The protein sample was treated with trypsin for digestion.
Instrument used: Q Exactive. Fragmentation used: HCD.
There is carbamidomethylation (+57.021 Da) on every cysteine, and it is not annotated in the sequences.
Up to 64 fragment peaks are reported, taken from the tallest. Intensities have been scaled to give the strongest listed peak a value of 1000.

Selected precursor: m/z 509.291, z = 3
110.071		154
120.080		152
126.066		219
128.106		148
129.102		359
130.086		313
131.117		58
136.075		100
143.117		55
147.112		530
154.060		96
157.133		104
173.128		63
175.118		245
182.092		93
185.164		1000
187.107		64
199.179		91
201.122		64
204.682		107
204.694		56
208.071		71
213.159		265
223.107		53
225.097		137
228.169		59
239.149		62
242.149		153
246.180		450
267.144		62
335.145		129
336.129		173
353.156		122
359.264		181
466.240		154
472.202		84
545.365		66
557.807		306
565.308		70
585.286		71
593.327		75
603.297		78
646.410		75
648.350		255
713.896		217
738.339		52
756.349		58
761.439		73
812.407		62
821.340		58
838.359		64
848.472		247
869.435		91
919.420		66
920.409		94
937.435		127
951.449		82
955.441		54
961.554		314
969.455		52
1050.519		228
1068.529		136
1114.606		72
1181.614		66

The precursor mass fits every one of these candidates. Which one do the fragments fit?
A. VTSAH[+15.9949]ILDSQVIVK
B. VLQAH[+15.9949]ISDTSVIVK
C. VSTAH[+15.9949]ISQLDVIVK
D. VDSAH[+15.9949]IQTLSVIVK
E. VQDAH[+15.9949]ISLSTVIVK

Choice B (VLQAH[+15.9949]ISDTSVIVK).

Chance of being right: 90%
Identified fragments: 110.07 (immonium H); 129.10 (y1-H2O); 130.09 (y1-NH3); 147.11 (y1); 173.13 (internal IS-CO); 185.16 (a2); 187.11 (internal SV); 201.12 (internal IS); 213.16 (b2); 225.10 (internal AH[+15.9949]); 228.17 (y2-H2O); 239.15 (internal H[+15.9949]I-CO); 242.15 (internal LQ); 246.18 (y2); 267.14 (internal H[+15.9949]I); 353.16 (internal QAH[+15.9949]); 359.26 (y3); 466.24 (internal LQAH[+15.9949]); 545.37 (y5); 557.81 (y10^2); 565.31 (b5); 593.33 (y11^2); 646.41 (y6); 648.35 (y12-H2O^2); 713.90 (y13^2); 761.44 (y7); 848.47 (y8); 961.55 (y9); 1050.52 (b10-H2O); 1068.53 (b10); 1114.61 (y10)